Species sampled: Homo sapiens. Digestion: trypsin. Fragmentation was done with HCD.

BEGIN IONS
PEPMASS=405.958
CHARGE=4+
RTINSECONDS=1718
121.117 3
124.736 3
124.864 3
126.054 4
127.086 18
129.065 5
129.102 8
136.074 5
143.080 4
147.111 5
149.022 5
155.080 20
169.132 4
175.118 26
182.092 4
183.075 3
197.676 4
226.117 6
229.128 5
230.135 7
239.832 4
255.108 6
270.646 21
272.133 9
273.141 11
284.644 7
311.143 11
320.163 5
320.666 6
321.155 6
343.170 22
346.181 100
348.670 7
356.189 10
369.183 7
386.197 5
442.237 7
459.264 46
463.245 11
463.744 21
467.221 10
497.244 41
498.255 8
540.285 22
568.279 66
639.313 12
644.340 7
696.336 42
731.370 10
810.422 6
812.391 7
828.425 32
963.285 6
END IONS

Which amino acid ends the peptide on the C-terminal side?
It is arginine (R).

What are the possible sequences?
DRAPGAAGPPSGQIGNR
Assignment confidence: almost certain

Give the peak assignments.
175.12 y1 | 346.18 y3 | 459.26 y4 | 230.14 y4 2+ | 644.34 y6 | 731.37 y7 | 828.43 y8 | 463.25 y9 2+ | 272.13 b2 | 343.17 b3 | 497.24 b5 | 568.28 b6 | 284.64 b6 2+ | 639.31 b7 | 320.16 b7 2+ | 696.34 b8 | 348.67 b8 2+ | 442.24 y4-NH3 | 810.42 y8-H2O | 255.11 b2-NH3 | 540.29 a6 | 127.09 internal-PG-CO | 129.07 internal-GA | 143.08 internal-AA | 155.08 internal-PG | 226.12 internal-APG | 356.19 internal-GQIG | 386.20 internal-SGQI | 467.22 internal-PPSGQ

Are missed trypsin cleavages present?
1 in total, after R2.

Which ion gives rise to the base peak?
The ion at m/z 346.181 is y3, corresponding to the last 3 residues (GNR), charge 1+.

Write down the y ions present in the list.
y1, y3, y4, y6, y7, y8 and y9.

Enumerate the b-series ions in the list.
b2, b3, b5, b6, b7 and b8.